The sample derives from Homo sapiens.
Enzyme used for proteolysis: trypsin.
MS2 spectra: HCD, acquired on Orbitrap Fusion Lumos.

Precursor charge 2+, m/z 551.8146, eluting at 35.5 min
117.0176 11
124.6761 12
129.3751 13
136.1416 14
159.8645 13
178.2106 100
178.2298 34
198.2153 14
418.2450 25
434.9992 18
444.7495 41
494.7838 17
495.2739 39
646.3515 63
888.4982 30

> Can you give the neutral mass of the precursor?
The expression (m/z − 1.00728) × 2 evaluates to 1101.615 Da.

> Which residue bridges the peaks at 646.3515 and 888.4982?
The peaks are 242.1467 apart, matching lysine (K) with a diglycine remnant of ubiquitin with residue mass 242.1379.

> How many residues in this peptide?
It has 9 residues.

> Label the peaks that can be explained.
- 418.2450: y(4)
- 646.3515: y(6)
- 888.4982: y(7)
- 444.7495: y(7)^2
- 495.2739: y(8)^2

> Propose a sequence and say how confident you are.
LTK[GG]EVTAAR
Confidence: firm, 99%
Runners-up: none found

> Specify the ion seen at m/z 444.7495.
The identity of the m/z 444.7495 peak is y(7)^2: the last 7 residues (KEVTAAR), charge 2+.